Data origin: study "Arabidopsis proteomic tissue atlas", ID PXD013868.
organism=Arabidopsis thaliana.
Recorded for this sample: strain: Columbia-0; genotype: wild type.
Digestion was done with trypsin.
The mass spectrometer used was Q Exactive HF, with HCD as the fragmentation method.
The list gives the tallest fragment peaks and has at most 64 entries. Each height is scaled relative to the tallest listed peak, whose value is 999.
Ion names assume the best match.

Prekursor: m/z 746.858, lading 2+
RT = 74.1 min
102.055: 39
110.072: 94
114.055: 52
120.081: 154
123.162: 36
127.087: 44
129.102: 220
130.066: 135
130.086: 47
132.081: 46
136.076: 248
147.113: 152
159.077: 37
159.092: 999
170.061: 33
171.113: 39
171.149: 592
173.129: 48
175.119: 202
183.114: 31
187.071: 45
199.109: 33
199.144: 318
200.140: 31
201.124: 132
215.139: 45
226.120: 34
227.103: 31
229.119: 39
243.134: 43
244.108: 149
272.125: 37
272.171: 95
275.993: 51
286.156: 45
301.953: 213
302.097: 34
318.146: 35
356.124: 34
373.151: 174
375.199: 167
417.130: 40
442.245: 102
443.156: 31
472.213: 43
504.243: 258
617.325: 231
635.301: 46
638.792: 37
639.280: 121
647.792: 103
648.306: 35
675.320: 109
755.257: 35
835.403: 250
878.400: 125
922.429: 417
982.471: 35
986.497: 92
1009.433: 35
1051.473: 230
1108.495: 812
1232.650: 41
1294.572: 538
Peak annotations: 102.055: immonium E | 159.077: int(GE-CO) | 159.092: immonium W | 171.149: a(2) | 175.119: y(1) | 187.071: int(GE) | 199.144: b(2) | 215.139: int(IE-CO) | 243.134: int(IE) | 244.108: int(WG) | 286.156: int(VW) | 373.151: int(WGE) | 375.199: y(3) | 442.245: b(4) | 504.243: y(4) | 617.325: y(5) | 638.792: y(11)-H2O(2+) | 639.280: y(11)-NH3(2+) | 647.792: y(11)(2+) | 835.403: y(7) | 922.429: y(8) | 1051.473: y(9) | 1108.495: y(10) | 1294.572: y(11)
Proposed sequence: VVWGESSMIEAER
How sure: 0.99
Formula: C64H101N17O22S | Calculated monoisotopic mass: 1491.7028 Da | Intensity explained: 68% | Cleavages seen: 9 of 12 | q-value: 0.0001 | Order not shown by the fragments: S7-M8, A11-E12